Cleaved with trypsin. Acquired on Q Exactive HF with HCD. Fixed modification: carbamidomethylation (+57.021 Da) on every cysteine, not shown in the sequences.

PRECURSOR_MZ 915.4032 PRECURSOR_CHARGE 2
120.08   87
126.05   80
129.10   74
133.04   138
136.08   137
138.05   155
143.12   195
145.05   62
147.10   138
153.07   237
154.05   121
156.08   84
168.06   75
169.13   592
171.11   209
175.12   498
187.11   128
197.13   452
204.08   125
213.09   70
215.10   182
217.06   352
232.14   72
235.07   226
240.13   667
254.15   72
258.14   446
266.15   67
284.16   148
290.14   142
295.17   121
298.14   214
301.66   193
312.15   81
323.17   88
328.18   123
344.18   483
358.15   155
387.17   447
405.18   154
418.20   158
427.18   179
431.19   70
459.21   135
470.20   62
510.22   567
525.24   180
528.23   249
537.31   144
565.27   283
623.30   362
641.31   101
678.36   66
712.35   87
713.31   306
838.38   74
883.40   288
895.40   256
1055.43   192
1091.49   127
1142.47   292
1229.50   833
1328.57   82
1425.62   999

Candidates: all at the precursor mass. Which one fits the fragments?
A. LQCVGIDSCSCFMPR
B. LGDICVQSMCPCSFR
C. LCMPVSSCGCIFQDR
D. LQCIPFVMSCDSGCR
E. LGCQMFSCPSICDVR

The peptide is LCMPVSSCGCIFQDR (C).

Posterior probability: 0.90
Ions assigned: 175.12: y1, 290.14: y2, 418.20: y3, 565.27: y4, 678.36: y5, 838.38: y6, 895.40: y7, 1055.43: y8, 528.23: y8++, 1142.47: y9, 1229.50: y10, 1328.57: y11, 1425.62: y12, 713.31: y12++, 266.15: int(PVS-H2O), 284.16: int(PVS), 120.08: Imm-F, 133.04: Imm-C(cam)